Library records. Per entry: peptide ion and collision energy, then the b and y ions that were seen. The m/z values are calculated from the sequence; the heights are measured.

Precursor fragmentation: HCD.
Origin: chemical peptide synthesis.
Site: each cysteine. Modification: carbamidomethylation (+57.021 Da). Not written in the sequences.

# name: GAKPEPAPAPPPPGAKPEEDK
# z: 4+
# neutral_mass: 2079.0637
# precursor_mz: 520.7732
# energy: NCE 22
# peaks
(631.32,1.00) y12²⁺|(651.34,0.77) y19³⁺|(651.35,0.77) b7|
(477.25,0.64) y14³⁺|(421.22,0.41) y12³⁺|(715.37,0.31) y14²⁺|
(483.26,0.20) b5|(374.70,0.19) b8²⁺|(290.66,0.19) b6²⁺|
(582.80,0.16) y11²⁺|(819.44,0.12) b9|(326.18,0.12) b7²⁺|
(410.22,0.09) b9²⁺|(373.19,0.09) y6²⁺|(129.07,0.08) b2|
(534.27,0.07) y10²⁺|(745.37,0.06) y6|(666.84,0.05) y13²⁺|
(668.36,0.05) b15²⁺|(147.11,0.05) y1

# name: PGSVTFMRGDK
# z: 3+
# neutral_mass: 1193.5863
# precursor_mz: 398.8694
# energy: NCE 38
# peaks
(854.42,1.00) y7|(242.11,0.64) b3|(155.08,0.50) b2|
(753.37,0.50) y6|(606.30,0.43) y5|(147.11,0.42) y1|
(475.26,0.11) y4

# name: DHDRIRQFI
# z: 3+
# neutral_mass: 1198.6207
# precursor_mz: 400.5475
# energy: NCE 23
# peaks
(474.27,1.00) y7²⁺|(534.77,0.58) b8²⁺|(253.09,0.28) b2|
(132.10,0.24) y1|(461.24,0.18) b7²⁺|(542.80,0.12) y8²⁺|
(416.76,0.10) y6²⁺|(262.61,0.05) b4²⁺

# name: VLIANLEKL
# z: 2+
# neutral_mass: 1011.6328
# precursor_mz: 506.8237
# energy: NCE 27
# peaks
(800.49,1.00) y7|(213.16,0.66) b2|(687.40,0.52) y6|
(616.37,0.17) y5|(913.57,0.16) y8|(260.20,0.12) y2|
(400.75,0.08) y7²⁺|(326.24,0.08) b3|(389.24,0.07) y3|
(502.32,0.05) y4|(457.29,0.03) y8²⁺|(132.10,0.03) y1|
(397.28,0.02) b4|(753.45,0.01) b7|(511.32,0.01) b5|
(624.41,0.01) b6|(881.55,0.01) b8|(344.21,0.01) y6²⁺|
(441.28,0.01) b8²⁺|(308.69,0.01) y5²⁺

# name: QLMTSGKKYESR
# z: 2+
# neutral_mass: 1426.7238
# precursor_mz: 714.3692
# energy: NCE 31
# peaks
(1186.59,1.00) y10|(1055.55,0.94) y9|(262.15,0.88) y2|
(593.80,0.81) y10²⁺|(954.50,0.72) y8|(242.15,0.67) b2|
(682.35,0.62) y5|(867.47,0.46) y7|(650.34,0.37) y11²⁺|
(528.28,0.35) y9²⁺|(373.19,0.31) b3|(554.26,0.30) y4|
(175.12,0.20) y1|(391.19,0.20) y3|(477.75,0.16) y8²⁺|
(1166.59,0.16) b10

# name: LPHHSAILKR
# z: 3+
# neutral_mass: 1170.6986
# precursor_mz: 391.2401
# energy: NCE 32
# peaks
(687.45,1.00) y6|(824.51,0.98) y7|(412.76,0.98) y7²⁺|
(481.29,0.92) y8²⁺|(416.30,0.90) y3|(175.12,0.58) y1|
(529.38,0.40) y4|(529.81,0.39) y9²⁺|(303.21,0.36) y2|
(600.42,0.34) y5|(643.33,0.12) b6|(208.65,0.11) y3²⁺|
(265.19,0.11) y4²⁺|(211.14,0.10) b2|(344.23,0.08) y6²⁺|
(348.20,0.06) b3|(322.17,0.05) b6²⁺|(961.57,0.04) y8|
(300.71,0.04) y5²⁺|(286.65,0.03) b5²⁺|(756.42,0.03) b7|
(485.26,0.03) b4|(378.71,0.01) b7²⁺|(572.29,0.01) b5|
(243.13,0.01) b4²⁺|(152.11,0.01) y2²⁺

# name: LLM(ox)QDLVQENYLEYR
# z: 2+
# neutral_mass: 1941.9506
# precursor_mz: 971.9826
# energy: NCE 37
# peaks
(338.18,1.00) y2|(1114.52,0.98) y8|(1213.58,0.78) y9|
(857.42,0.49) y6|(1326.67,0.48) y10|(227.18,0.45) b2|
(986.46,0.44) y7|(175.12,0.42) y1|(1441.70,0.34) y11|
(467.22,0.30) y3|(374.21,0.26) b3|(580.31,0.24) y4|
(743.37,0.21) y5|(1569.75,0.20) y12|(617.30,0.17) b5|
(730.38,0.04) b6|(502.27,0.03) b4|(829.45,0.01) b7

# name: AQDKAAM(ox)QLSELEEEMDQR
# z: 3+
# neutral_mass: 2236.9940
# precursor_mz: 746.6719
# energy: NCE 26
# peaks
(936.37,1.00) y7|(807.33,0.69) y6|(1032.45,0.57) b18²⁺|
(678.29,0.53) y5|(303.18,0.45) y2|(1265.53,0.43) y10|
(1049.46,0.42) y8|(595.28,0.39) b11²⁺|(549.24,0.36) y4|
(973.48,0.36) b9|(860.39,0.34) b8|(418.20,0.32) y3|
(1189.55,0.30) b11|(430.70,0.30) b8²⁺|(487.24,0.27) b9²⁺|
(530.76,0.25) b10²⁺|(732.33,0.22) b7|(651.82,0.22) b12²⁺|
(1178.50,0.12) y9|(1019.96,0.11) y17²⁺|(175.12,0.11) y1|
(200.10,0.10) b2|(443.22,0.08) b4|(716.34,0.08) b13²⁺|
(525.23,0.07) y8²⁺

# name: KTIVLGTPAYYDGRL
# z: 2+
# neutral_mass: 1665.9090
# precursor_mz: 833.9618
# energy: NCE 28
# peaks
(1112.54,1.00) y10|(954.47,0.94) y8|(345.22,0.67) y3|
(1225.62,0.64) y11|(555.39,0.38) b5|(442.30,0.32) b4|
(713.46,0.31) b7|(1324.69,0.24) y12|(1055.52,0.20) y9|
(460.25,0.17) y4|(230.15,0.15) b2|(343.23,0.15) b3|
(612.41,0.10) b6|(1322.70,0.08) b12|(1437.77,0.08) y13|
(623.31,0.06) y5|(786.38,0.05) y6

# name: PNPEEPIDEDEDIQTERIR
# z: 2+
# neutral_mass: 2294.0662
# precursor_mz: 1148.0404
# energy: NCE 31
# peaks
(1042.49,1.00) y17²⁺|(864.92,1.00) y14²⁺|(915.54,0.94) y7|
(892.40,0.58) b8|(1403.68,0.51) y11|(929.44,0.45) y15²⁺|
(1159.61,0.43) y9|(567.24,0.41) b5|(702.34,0.27) y11²⁺|
(175.12,0.27) y1|(212.10,0.26) b2|(1136.47,0.25) b10|
(1099.51,0.21) y18²⁺|(444.30,0.19) y3|(1380.54,0.18) b12|
(1030.56,0.15) y8|(777.38,0.06) b7|(759.86,0.05) y12²⁺|
(438.20,0.05) b4|(288.20,0.04) y2

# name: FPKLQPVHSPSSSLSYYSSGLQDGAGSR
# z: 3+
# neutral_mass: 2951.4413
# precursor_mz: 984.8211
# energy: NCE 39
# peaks
(447.23,1.00) y5|(1034.49,0.29) y11|(175.12,0.24) y1|
(1197.55,0.21) y12|(947.45,0.20) y10|(860.42,0.16) y9|
(690.32,0.12) y7|(245.13,0.11) b2|(562.26,0.10) y6|
(373.22,0.09) b3|(486.31,0.09) b4|(614.37,0.09) b5|
(1447.64,0.08) y14|(1360.61,0.07) y13|(803.40,0.06) y8|
(262.15,0.05) y2|(390.21,0.05) y4|(319.17,0.04) y3

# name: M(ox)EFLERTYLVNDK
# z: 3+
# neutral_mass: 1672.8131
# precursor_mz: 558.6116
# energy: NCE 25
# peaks
(699.37,1.00) y11²⁺|(625.84,0.49) y10²⁺|(569.30,0.31) y9²⁺|
(763.90,0.25) y12²⁺|(588.34,0.19) y5|(277.09,0.18) b2|
(424.15,0.12) b3|(475.25,0.12) y4|(504.78,0.09) y8²⁺|
(147.11,0.08) y1|(376.18,0.06) y3|(262.14,0.04) y2|
(751.40,0.04) y6|(600.29,0.04) b9²⁺|(543.75,0.03) b8²⁺|
(852.45,0.03) y7|(294.67,0.03) y5²⁺|(462.22,0.02) b7²⁺|
(411.69,0.01) b6²⁺